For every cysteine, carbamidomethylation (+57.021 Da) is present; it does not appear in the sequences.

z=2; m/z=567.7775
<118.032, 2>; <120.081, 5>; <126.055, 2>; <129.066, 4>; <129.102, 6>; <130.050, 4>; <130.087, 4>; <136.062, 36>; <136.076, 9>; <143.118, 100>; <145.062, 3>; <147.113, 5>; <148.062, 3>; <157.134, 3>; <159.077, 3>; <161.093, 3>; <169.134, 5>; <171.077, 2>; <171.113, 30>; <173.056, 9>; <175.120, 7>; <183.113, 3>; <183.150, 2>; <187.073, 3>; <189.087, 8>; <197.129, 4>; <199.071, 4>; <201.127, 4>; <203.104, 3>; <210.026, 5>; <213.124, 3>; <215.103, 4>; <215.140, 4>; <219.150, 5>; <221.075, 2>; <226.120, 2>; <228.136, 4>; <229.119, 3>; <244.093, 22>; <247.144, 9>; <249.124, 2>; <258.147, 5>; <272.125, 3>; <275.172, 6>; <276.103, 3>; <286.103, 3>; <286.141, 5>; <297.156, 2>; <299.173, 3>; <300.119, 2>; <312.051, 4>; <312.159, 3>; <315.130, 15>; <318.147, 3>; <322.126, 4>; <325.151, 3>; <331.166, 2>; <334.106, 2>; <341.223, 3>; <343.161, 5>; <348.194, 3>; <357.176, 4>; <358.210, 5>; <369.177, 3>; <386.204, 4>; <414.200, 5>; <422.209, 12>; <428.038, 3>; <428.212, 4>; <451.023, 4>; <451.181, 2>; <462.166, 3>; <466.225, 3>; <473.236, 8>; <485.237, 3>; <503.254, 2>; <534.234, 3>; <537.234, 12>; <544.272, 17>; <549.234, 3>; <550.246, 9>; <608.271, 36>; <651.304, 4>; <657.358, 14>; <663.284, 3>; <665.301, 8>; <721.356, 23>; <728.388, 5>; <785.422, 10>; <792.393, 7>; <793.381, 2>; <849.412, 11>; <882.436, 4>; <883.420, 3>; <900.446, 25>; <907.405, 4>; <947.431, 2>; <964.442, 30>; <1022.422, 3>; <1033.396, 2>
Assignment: AVDGAIADM(ox)QK - almost certain, 99%
Chemical formula: C46H79N13O18S | Precursor mass error: +1.6 ppm | Explained intensity: 61% | Cleavages seen: 9 of 10 | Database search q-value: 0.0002
Fragment annotation: int. GA at 129.066; y1-H2O at 129.102; y1-NH3 at 130.087; a2 at 143.118; int. DG-CO at 145.062; y1 at 147.113; int. AD-CO at 159.077; b2 at 171.113; int. DG at 173.056; int. AD at 187.073; int. VD at 215.103; int. DGA at 244.093; a3 at 258.147; int. VDG at 272.125; y2 at 275.172; int. M(ox)Q at 276.103; b3 at 286.141; b4-H2O at 325.151; int. ADM(ox) at 334.106; b4 at 343.161; int. DGAI at 357.176; y3-CH4SO at 358.210; a5 at 386.204; b5 at 414.200; y3 at 422.209; int. ADM(ox)Q at 462.166; y4-CH4SO at 473.236; y4 at 537.234; y5-CH4SO at 544.272; y5 at 608.271; y6-CH4SO at 657.358; y6 at 721.356; y7 at 792.393; y8 at 849.412; y9-CH4SO at 900.446; y9 at 964.442

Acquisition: The digestion used trypsin. MS/MS on Orbitrap Exploris 240, fragmentation by HCD.